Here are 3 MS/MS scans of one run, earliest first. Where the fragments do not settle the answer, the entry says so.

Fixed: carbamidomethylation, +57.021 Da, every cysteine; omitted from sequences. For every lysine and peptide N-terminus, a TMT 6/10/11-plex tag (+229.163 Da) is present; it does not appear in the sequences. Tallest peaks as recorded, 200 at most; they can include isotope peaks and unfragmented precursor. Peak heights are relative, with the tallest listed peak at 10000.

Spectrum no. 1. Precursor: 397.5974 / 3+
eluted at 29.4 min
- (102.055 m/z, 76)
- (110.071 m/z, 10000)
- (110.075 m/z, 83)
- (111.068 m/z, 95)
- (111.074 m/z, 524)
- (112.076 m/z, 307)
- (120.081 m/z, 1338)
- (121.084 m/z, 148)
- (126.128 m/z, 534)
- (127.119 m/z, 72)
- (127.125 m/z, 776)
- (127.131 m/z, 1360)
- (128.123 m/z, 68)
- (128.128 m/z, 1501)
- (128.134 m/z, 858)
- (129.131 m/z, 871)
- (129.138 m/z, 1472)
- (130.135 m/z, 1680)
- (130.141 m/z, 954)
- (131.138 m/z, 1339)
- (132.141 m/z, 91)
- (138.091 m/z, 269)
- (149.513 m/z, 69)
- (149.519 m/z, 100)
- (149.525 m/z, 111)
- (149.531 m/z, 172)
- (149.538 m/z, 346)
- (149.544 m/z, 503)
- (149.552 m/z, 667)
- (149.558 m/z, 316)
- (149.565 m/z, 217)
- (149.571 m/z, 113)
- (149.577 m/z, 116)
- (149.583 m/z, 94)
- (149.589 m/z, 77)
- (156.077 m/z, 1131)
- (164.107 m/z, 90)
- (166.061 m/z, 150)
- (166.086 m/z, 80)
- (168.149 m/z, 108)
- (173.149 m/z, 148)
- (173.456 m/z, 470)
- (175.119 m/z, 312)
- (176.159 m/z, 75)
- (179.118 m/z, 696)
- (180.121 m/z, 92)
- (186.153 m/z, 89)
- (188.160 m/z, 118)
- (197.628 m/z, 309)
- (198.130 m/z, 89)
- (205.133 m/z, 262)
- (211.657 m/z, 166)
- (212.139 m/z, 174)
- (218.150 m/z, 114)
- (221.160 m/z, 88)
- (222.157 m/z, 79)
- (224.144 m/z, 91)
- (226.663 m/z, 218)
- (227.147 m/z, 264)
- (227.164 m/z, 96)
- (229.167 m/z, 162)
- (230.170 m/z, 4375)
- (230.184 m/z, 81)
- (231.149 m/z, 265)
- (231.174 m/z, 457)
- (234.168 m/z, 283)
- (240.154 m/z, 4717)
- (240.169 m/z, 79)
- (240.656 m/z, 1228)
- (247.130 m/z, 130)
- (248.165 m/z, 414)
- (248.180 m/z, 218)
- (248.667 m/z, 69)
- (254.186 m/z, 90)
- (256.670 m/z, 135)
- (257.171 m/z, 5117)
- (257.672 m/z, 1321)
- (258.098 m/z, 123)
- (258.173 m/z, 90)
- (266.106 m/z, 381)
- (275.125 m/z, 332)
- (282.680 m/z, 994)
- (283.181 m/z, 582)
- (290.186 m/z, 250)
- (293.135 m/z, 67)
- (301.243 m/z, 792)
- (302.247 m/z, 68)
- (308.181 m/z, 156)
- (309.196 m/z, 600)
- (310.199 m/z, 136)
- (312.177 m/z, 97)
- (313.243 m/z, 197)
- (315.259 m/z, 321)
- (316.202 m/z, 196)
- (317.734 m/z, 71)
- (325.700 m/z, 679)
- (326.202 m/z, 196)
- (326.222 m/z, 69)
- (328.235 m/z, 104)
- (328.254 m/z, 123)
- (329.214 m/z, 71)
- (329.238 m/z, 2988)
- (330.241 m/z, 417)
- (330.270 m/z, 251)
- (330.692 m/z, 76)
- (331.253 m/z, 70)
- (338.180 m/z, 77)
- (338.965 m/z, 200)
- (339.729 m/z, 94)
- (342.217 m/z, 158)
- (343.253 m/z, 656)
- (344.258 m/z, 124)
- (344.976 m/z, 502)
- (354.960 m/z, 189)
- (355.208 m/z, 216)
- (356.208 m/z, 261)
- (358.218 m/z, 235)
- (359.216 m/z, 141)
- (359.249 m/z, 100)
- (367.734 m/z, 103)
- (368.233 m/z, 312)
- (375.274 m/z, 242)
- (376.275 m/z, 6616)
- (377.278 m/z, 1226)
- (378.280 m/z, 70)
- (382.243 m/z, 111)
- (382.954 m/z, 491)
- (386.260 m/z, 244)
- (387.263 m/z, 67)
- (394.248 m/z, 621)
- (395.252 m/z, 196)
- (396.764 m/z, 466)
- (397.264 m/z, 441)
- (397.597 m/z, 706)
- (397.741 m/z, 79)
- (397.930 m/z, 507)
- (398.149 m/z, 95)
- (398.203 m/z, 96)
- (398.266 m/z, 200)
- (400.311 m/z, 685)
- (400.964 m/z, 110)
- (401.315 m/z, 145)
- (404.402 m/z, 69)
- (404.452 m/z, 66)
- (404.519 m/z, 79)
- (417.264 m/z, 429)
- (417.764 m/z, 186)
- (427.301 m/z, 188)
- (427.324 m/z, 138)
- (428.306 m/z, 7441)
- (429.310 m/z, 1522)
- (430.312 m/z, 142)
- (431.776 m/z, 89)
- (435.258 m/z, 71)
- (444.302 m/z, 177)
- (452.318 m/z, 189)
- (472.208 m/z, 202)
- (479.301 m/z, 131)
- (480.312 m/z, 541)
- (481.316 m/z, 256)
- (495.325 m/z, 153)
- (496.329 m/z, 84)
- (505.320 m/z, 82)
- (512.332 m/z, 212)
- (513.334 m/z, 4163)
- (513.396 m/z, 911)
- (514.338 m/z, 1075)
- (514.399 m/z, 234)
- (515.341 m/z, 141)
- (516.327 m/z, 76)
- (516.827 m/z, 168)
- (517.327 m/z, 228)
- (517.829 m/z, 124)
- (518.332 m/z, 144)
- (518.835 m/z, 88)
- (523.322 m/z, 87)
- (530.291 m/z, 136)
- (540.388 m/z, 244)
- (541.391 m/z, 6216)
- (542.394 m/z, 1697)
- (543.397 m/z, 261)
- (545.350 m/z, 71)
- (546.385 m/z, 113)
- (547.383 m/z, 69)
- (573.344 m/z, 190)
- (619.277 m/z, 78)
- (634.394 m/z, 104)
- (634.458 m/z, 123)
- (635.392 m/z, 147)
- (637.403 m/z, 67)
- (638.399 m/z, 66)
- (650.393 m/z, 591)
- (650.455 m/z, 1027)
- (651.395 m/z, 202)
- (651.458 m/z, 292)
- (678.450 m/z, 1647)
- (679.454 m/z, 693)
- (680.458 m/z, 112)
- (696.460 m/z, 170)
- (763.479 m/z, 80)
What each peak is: nothing assigned
Best match: no confident match

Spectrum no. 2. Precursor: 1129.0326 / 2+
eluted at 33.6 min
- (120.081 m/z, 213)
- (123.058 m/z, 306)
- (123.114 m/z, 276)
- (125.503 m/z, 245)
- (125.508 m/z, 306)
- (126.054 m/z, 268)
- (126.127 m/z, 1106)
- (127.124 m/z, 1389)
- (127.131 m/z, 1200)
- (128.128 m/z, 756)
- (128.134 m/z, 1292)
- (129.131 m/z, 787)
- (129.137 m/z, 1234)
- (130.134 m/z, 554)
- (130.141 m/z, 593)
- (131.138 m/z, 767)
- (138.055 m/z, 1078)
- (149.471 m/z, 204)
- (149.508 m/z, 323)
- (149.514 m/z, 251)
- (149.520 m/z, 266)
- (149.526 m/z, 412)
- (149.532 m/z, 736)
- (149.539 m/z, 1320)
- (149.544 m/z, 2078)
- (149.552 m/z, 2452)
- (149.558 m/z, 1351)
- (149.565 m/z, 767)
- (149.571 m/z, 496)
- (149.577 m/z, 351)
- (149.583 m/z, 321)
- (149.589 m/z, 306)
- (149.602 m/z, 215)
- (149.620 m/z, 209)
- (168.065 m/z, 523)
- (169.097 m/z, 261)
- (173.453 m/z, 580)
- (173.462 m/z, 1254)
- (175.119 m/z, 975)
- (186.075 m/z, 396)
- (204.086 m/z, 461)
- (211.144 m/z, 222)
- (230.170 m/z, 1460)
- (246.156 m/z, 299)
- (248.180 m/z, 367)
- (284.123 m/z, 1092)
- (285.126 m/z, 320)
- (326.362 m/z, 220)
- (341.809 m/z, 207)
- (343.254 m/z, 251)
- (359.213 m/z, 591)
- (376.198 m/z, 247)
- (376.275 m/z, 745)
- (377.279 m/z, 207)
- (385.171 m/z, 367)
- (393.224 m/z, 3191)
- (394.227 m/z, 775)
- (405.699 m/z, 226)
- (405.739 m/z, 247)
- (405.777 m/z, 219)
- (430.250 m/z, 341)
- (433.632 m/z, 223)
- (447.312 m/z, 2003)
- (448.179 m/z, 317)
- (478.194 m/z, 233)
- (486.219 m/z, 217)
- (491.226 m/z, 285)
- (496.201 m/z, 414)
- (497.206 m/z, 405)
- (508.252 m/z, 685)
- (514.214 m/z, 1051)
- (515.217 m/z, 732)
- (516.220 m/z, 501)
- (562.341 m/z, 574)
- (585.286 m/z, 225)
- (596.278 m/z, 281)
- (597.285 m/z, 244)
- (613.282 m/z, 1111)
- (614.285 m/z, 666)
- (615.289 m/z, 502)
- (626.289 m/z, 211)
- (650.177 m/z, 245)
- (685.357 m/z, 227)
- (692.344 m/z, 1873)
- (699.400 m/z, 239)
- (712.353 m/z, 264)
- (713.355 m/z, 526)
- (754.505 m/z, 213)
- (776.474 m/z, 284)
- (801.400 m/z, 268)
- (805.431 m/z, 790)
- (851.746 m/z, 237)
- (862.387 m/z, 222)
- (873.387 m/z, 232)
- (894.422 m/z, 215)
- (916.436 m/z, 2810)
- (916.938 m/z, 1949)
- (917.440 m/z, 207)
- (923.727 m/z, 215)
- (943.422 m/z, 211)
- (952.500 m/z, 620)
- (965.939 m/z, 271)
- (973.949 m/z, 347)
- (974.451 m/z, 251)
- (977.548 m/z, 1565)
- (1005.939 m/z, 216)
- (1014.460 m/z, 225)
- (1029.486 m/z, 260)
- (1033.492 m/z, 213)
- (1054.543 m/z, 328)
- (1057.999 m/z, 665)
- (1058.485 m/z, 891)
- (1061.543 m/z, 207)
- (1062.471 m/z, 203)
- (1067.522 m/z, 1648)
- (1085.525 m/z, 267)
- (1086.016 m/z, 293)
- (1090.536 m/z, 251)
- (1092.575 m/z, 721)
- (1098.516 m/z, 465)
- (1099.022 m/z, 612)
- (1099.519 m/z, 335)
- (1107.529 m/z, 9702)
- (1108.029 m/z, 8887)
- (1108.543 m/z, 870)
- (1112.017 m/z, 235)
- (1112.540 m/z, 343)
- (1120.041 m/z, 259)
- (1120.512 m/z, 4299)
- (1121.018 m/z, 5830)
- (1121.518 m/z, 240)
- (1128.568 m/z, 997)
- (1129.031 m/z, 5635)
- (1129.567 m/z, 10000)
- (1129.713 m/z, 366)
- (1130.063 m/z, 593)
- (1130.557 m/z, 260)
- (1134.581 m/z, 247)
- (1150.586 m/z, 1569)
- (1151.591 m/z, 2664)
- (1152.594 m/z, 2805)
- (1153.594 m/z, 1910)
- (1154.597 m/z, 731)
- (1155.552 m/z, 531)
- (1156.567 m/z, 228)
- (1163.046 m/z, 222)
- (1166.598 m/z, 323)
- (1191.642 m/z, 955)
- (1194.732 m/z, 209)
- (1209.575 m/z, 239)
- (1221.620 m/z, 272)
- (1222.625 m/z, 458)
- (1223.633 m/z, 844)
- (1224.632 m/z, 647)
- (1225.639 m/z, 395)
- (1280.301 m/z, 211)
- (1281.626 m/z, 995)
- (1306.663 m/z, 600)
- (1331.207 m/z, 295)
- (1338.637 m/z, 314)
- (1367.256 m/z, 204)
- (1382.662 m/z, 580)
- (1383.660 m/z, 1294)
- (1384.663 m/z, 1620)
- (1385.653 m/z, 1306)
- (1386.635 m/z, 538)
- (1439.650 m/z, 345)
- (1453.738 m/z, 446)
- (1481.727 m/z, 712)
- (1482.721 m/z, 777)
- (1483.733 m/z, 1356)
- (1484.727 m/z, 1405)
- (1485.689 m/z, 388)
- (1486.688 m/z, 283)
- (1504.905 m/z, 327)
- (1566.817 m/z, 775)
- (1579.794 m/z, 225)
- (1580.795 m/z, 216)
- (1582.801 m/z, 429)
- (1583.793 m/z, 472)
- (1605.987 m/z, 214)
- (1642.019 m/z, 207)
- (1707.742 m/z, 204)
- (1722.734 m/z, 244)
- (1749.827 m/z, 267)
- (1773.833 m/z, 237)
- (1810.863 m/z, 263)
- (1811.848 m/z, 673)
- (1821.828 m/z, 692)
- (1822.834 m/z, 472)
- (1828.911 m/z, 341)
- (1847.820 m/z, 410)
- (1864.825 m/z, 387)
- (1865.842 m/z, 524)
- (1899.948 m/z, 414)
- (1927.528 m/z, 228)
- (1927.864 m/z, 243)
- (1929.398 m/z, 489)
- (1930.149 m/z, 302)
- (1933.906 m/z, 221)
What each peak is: nothing assigned
Best match: unassigned

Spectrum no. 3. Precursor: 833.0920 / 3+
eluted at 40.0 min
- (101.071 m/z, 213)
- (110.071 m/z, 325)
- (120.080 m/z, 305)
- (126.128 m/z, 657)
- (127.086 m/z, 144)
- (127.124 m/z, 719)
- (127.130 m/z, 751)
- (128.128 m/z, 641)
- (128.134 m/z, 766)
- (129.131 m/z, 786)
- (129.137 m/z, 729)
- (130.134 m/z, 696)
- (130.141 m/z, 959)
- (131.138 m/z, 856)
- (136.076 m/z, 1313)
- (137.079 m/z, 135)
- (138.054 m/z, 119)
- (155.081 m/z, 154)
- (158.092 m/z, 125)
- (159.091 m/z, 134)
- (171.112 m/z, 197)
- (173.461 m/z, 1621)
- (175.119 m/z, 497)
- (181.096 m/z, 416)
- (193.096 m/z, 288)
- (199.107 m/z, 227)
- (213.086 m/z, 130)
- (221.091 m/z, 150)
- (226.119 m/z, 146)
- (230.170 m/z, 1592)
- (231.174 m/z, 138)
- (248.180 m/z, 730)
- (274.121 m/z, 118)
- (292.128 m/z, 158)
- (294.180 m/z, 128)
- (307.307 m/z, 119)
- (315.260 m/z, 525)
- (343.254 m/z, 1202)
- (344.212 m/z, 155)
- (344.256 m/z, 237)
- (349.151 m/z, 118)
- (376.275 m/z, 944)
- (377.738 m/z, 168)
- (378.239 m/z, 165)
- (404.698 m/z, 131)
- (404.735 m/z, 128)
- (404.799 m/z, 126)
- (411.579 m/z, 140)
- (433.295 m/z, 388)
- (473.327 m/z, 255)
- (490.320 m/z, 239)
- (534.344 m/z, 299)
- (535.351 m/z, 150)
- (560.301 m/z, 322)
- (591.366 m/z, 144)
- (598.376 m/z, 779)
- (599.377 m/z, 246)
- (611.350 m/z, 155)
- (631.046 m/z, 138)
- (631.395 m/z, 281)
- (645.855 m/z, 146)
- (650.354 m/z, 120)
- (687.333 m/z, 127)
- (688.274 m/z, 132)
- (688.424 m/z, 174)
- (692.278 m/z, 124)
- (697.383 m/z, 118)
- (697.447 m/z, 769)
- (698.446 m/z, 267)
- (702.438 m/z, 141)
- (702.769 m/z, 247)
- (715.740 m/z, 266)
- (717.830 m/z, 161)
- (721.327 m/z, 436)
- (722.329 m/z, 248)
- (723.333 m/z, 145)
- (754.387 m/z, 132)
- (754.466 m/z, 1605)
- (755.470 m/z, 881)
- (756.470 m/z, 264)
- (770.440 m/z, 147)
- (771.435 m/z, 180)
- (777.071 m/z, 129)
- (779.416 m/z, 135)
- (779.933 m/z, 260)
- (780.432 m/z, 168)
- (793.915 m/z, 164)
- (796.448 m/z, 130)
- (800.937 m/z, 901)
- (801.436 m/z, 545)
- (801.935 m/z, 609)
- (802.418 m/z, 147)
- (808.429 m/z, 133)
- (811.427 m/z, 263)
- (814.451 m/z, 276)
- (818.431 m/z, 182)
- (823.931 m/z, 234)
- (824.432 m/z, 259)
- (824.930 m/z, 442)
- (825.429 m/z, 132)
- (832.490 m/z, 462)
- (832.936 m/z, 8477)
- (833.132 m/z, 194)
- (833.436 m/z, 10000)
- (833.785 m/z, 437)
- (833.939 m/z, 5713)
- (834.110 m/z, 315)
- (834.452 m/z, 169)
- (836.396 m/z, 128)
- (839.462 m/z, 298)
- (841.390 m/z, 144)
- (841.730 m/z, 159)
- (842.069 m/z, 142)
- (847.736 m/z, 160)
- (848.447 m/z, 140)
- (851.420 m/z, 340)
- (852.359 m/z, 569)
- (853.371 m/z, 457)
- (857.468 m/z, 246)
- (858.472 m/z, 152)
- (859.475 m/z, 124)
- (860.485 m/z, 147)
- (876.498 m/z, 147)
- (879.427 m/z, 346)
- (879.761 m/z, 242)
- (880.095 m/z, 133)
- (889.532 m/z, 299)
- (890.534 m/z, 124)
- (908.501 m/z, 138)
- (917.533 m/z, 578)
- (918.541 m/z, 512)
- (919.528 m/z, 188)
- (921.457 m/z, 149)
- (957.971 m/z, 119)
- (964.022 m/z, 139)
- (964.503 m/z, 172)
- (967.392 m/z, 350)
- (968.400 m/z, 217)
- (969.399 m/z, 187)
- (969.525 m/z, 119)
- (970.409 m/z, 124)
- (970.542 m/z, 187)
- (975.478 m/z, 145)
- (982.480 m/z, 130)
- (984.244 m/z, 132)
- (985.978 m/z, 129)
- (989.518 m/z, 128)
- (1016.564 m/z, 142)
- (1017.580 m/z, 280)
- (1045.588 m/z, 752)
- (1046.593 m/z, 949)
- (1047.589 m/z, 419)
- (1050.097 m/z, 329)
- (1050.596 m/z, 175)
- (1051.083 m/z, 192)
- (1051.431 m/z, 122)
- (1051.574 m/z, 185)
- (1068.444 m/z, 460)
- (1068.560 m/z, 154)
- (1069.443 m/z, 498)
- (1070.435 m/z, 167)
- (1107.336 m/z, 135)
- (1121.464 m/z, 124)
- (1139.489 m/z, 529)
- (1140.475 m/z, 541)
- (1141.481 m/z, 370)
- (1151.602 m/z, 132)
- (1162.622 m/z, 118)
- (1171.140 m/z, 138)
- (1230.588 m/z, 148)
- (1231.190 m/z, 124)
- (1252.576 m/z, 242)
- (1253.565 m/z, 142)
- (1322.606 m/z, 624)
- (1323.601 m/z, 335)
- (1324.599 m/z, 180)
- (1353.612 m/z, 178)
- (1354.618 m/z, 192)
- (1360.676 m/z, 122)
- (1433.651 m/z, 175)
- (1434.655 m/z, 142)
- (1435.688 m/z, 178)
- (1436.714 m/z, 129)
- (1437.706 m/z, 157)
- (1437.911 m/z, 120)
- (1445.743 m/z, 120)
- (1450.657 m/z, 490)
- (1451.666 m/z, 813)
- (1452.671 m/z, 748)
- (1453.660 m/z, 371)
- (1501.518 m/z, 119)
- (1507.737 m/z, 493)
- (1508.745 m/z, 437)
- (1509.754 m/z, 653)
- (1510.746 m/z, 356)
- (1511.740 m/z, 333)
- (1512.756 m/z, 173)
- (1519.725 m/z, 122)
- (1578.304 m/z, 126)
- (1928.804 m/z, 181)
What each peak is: nothing assigned
Best match: not identified
A peptide near this m/z would explain some peaks: IPSAVGYQPTLATDMGTMQER (3+, m/z 832.43): y1 175.119 | b4 598.376 | b5 697.447 | y6 721.327 | b6 754.466 | b7 917.533 | y8 967.392 | b8 1045.588 | y9 1068.444 | y10 1139.489 | y12 1353.612 | y13 1450.657

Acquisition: Material from Homo sapiens was analysed. Sample details: material: sperm from semen; clinical group: normal. Digestion: trypsin. Peptides were fragmented with HCD and the spectra were recorded on Orbitrap Fusion.